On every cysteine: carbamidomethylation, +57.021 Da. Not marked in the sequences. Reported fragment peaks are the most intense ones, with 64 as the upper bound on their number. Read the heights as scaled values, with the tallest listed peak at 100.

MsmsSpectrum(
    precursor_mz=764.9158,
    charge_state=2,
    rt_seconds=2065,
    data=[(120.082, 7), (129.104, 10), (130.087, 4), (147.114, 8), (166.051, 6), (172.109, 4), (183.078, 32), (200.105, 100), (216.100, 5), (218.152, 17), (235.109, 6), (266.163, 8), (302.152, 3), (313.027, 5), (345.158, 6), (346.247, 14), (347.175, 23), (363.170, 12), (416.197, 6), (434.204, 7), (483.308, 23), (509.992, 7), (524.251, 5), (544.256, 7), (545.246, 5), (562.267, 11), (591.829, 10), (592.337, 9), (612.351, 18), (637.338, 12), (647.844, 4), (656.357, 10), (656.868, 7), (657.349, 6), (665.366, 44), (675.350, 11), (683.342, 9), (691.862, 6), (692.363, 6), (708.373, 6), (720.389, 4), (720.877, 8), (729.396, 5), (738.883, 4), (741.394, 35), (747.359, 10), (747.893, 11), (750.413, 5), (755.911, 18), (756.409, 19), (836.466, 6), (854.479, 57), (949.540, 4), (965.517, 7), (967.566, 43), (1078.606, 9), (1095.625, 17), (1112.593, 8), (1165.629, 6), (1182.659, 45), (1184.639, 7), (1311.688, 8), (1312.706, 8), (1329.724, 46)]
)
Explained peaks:
y(1)	147.114
y(2)	218.152
y(3)	346.247
y(4)	483.308
y(5)	612.351
y(6)	741.394
y(7)	854.479
y(8)	967.566
y(9)	1095.625
y(10)	1182.659
y(10)^2	591.829
y(11)	1329.724
y(11)^2	665.366
y(12)^2	729.396
b(2)	200.105
b(3)	347.175
b(4)	434.204
b(5)	562.267
b(6)	675.350
b(11)	1311.688
b(12)^2	691.862
y(1)-H2O	129.104
y(1)-NH3	130.087
y(7)-H2O	836.466
y(9)-NH3	1078.606
y(10)-NH3	1165.629
y(11)-NH3	1312.706
y(11)-H2O^2	656.357
y(12)-H2O^2	720.389
y(12)-NH3^2	720.877
b(2)-NH3	183.078
b(4)-H2O	416.197
b(5)-H2O	544.256
a(2)	172.109
parent-H2O^2	755.911
parent-NH3^2	756.409
int. SQ	216.100
int. FS	235.109
int. HK	266.163
int. QFS-H2O	345.158
int. QFS	363.170
int. EEHK	524.251
imm F	120.082
b(12)^2 13C	692.363
Rank 1: AQFSQILEEHKAK [very strong]
Monoisotopic mass: 1527.8045 Da
Error: +8.2 ppm
Bond coverage: 12 of 12
Source protein: SH3 domain-binding protein 5-like (SH3BP5L, Q7L8J4)
Precursor neutral mass: 1527.817 Da
Residues whose order the peaks leave open: none

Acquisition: Organism(s): Homo sapiens. The proteins were cleaved with trypsin. Fragmentation: HCD.